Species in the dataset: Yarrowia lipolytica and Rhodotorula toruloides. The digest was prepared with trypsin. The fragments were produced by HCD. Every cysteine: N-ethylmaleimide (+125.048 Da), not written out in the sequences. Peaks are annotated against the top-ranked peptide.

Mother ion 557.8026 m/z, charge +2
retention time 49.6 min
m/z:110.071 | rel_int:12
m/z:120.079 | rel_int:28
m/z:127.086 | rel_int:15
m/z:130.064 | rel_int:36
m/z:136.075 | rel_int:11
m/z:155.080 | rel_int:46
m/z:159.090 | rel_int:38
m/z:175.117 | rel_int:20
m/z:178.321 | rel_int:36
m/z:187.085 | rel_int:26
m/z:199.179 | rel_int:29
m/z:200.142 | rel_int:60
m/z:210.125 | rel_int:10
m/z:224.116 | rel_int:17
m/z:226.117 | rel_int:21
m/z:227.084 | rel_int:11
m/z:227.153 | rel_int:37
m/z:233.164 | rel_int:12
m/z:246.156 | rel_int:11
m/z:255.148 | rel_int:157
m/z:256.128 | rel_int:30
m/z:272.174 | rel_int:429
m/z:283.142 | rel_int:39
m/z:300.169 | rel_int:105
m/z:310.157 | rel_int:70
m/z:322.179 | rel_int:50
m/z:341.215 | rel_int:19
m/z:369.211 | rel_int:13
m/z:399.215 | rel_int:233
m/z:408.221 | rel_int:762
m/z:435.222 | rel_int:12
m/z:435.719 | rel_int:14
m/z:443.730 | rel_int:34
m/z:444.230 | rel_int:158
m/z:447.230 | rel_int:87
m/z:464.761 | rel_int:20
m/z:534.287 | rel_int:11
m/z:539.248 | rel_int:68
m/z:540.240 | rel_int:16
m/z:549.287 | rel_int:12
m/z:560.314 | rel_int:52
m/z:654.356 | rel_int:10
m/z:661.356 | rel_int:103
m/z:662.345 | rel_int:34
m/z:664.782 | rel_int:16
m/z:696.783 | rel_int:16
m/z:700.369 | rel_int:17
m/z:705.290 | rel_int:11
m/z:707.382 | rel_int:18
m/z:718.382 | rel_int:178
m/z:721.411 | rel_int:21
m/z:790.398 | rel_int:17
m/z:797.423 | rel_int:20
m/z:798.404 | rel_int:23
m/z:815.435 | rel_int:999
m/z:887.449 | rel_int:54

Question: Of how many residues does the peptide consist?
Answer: Residue count: 10.

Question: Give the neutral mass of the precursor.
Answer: 1113.591 Da [(m/z − 1.00728) × 2].

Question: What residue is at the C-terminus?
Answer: Arginine, written R.

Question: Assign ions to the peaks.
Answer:
y1 +R	175.117
y2 +A	246.156
y4 +SN	447.230
y5 +I	560.314
y6 +T	661.356
y7 +G	718.382
y8 +P	815.435
y8^2+	408.221
y9^2+ +L	464.761
b2 +WL	300.169
y6-18^2+	322.179
y7-18	700.369
y8-18	797.423
y8-17	798.404
y8-18^2+	399.215
a2	272.174
prec-17^2+	549.287
internal PG-28	127.086
internal PG	155.080
internal PGT	256.128
internal LPGT	369.211
Imm-W	159.090

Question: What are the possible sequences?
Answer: WLPGTISNAR (99%)

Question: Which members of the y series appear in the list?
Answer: y1, y2, y4, y5, y6, y7, y8 and y9.

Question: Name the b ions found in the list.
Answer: b2.

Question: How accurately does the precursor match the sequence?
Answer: The theoretical value, m/z 557.8038, yields a relative error of -2.2 ppm.

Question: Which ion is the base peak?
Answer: The peak at m/z 815.435 belongs to y8, i.e. the last 8 residues (PGTISNAR), charge 1+.